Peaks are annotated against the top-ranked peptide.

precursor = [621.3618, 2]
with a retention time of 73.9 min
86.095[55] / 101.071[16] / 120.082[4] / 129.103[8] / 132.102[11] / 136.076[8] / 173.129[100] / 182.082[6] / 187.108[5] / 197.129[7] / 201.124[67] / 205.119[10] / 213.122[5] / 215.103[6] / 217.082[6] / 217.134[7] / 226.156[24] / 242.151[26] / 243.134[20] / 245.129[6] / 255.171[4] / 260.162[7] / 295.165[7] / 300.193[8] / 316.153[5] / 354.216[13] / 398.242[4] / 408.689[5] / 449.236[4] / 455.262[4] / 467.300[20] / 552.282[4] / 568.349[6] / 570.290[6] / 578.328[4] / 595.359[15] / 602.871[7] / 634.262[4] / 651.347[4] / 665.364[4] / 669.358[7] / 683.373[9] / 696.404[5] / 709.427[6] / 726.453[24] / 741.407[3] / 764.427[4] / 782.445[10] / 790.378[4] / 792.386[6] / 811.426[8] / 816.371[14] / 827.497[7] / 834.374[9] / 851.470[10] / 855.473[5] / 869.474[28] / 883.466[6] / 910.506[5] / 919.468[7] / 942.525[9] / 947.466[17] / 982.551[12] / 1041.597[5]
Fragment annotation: 132.102 = y1+, 260.162 = y2+, 726.453 = y6+, 827.497 = y7+, 942.525 = y8+, 1041.597 = y9+, 201.124 = b2+, 300.193 = b3+, 741.407 = b7+, 869.474 = b8+, 982.551 = b9+, 242.151 = y2-H2O+, 243.134 = y2-NH3+, 709.427 = y6-NH3+, 851.470 = b8-H2O+, 173.129 = a2+, 187.108 = VD-CO internal, 215.103 = VD internal, 217.082 = DT internal, 226.156 = PK internal, 316.153 = VDT internal, 354.216 = PKQ internal, 455.262 = TPKQ internal, 467.300 = PKQI internal, 595.359 = PKQIQ internal, 86.095 = imm(L/I), 101.071 = imm(Q)
Sequence: SLVDTPKQIQL
Certainty: firm, 99%
Also possible: none
Formula: C55H96N14O18; Precursor mass error: +5.1 ppm; Bonds covered: 8 of 10; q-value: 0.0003; Protein match: Integrator complex subunit 7 (INTS7, Q9NVH2); Position in protein: 245-255; Organism: Homo sapiens; Measured neutral mass: 1240.709 Da; Stretches of unproven order: S1-L2, P6-K7

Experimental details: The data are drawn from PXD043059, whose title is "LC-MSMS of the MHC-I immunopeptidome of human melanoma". Biological source: Homo sapiens. Sample details: extract: MHC class I immunoprecipitated peptides. The spectra come from peptides that were not subjected to protease digestion. These spectra were measured on orbitrap.